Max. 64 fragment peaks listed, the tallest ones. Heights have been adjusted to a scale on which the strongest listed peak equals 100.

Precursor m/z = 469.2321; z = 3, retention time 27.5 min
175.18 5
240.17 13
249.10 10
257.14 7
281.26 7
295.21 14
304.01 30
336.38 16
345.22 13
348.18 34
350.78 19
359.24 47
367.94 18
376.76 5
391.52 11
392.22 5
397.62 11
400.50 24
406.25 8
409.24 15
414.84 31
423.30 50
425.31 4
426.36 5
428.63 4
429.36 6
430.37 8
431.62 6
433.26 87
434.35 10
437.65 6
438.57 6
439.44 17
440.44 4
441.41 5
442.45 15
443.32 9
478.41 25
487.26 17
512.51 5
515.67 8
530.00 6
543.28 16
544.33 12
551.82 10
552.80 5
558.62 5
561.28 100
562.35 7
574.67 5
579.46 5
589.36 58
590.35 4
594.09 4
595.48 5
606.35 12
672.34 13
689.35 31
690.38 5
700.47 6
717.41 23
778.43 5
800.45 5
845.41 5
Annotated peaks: 175.18 (y1+) | 304.01 (y2+) | 433.26 (y3+) | 561.28 (y4+) | 281.26 (y4++) | 689.35 (y5+) | 345.22 (y5++) | 409.24 (y6++) | 530.00 (y8++) | 579.46 (y9++) | 249.10 (b2+) | 348.18 (b3+) | 589.36 (b5+) | 295.21 (b5++) | 717.41 (b6+) | 359.24 (b6++) | 845.41 (b7+) | 423.30 (b7++) | 487.26 (b8++) | 551.82 (b9++) | 672.34 (y5-NH3+) | 336.38 (y5-H2O++) | 478.41 (b8-H2O++) | 434.35 (y3+ M+1) | 562.35 (y4+ M+1) | 590.35 (b5+ M+1) | 690.38 (y5+ M+1)
What it could be:
- (-17.03)-QHVLQQQQEER [high, 99%]
Modified residues: cyclisation to pyroglutamate on the N-terminus | Formula: C58H92N20O21 | Monoisotopic mass: 1404.6746 Da | Cleavages seen: 8 of 10 | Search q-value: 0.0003 | Organism: Mus musculus | Stretches of unproven order: Q1-H2, L4-Q5

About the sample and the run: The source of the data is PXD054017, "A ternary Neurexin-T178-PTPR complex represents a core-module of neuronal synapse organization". Species in the dataset: Mus musculus and Rattus norvegicus. Experimental condition: material: brain membrane fraction; treatment: affinity purification with anti-NXPH1; method: Orbitrap Elite, CID top10. Enzyme: trypsin. Peptides were fragmented with CID. Low-resolution MS/MS; allow 0.5 m/z on fragment masses.